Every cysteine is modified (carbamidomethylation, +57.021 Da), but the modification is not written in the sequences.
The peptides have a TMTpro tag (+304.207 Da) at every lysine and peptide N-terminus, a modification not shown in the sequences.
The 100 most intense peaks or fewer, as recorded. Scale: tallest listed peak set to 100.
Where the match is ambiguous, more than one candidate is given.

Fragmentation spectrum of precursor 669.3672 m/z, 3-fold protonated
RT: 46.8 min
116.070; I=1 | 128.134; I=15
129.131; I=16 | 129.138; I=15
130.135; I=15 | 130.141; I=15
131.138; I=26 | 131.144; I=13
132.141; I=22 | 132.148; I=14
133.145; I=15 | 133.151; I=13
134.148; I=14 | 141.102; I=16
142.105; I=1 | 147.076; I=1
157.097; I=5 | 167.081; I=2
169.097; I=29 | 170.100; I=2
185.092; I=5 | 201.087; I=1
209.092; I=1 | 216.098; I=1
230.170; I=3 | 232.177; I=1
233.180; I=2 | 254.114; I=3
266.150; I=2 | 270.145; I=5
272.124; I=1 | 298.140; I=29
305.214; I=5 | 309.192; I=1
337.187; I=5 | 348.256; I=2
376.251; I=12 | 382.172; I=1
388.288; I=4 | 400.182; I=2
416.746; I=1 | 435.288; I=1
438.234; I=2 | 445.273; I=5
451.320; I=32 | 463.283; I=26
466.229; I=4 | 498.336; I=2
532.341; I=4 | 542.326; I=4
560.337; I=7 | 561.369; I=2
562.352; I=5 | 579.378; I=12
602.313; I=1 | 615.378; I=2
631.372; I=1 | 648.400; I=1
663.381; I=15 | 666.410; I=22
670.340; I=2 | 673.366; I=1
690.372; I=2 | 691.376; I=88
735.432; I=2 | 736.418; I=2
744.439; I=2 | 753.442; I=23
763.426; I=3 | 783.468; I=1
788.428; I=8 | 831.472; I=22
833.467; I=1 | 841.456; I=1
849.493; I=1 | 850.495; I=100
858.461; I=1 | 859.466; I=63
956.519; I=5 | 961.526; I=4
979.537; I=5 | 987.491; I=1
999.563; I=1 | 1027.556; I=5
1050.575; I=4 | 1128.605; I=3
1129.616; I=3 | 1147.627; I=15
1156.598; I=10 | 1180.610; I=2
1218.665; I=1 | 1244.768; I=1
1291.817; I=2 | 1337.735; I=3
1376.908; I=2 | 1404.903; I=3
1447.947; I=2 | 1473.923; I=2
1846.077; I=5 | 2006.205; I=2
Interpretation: ASPMPAPAEPSSQK
Assignment confidence: secure, 99%
Mods: only the fixed ones
Formula: C75[13C]14H146N18[15N]4O27S
Mass error: -0.1 ppm
Bond coverage: 13 of 13
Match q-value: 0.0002
Protein: Protein piccolo (Pclo, Q9JKS6)
Species: Rattus norvegicus
What each peak is: 850.495 [y5] | 691.376 [b4] | 859.466 [b6] | 451.320 [y1] | 298.140 [int. PAE] | 169.097 [int. PA] | 131.138 [reporter ion] | 463.283 [b2] | 753.442 [y4] | 666.410 [y3] | 132.141 [reporter ion] | 831.472 [a6] | 141.102 [int. PA-CO] | 129.131 [reporter ion] | 130.141 [reporter ion] | 1147.627 [y8] | 128.134 [reporter ion] | 130.135 [reporter ion] | 133.145 [reporter ion] | 663.381 [a4] | 129.138 [reporter ion] | 134.148 [reporter ion] | 132.148 [reporter ion] | 131.144 [reporter ion] | 133.151 [reporter ion] | 376.251 [b1] | 579.378 [y2] | 1156.598 [b9] | 788.428 [b5] | 560.337 [b3] | 185.092 [int. SP] | 956.519 [b7] | 305.214 [cleaved tag] | 445.273 [b2-H2O] | 979.537 [y6] | 157.097 [int. SP-CO] | 1027.556 [b8] | 562.352 [y2-NH3] | 337.187 [int. PAPA] | 532.341 [a3] | 542.326 [b3-H2O] | 466.229 [int. PAPAE] | 961.526 [y6-H2O] | 1050.575 [y7] | 1128.605 [a9] | 1129.616 [a9 13C] | 254.114 [int. PSS-H2O] | 348.256 [a1] | 170.100 [int. PA 13C] | 400.182 [int. PSSQ] | 561.369 [y2-H2O] | 735.432 [y4-H2O] | 266.150 [int. PAP] | 736.418 [y4-NH3] | 167.081 [int. SP-H2O] | 201.087 [int. AE] | 416.746 [y5-H2O^2+] | 999.563 [a8] | 272.124 [int. PSS] | 673.366 [b4-H2O] | 435.288 [a2] | 648.400 [y3-H2O] | 1218.665 [y9] | 216.098 [int. SQ] | 142.105 [int. PA-CO 13C] | 841.456 [b6-H2O] | 833.467 [y5-NH3]

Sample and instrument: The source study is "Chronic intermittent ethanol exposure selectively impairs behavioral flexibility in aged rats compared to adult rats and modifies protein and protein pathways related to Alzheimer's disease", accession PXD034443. Origin (species): Rattus norvegicus. Sample conditions: material: hippocampus; time: aged (70 weeks old at start); tmt mix: ethanol gavage and water gavage rats; fraction: 1. Proteolytic enzyme: trypsin. The measurements were made on Q Exactive HF.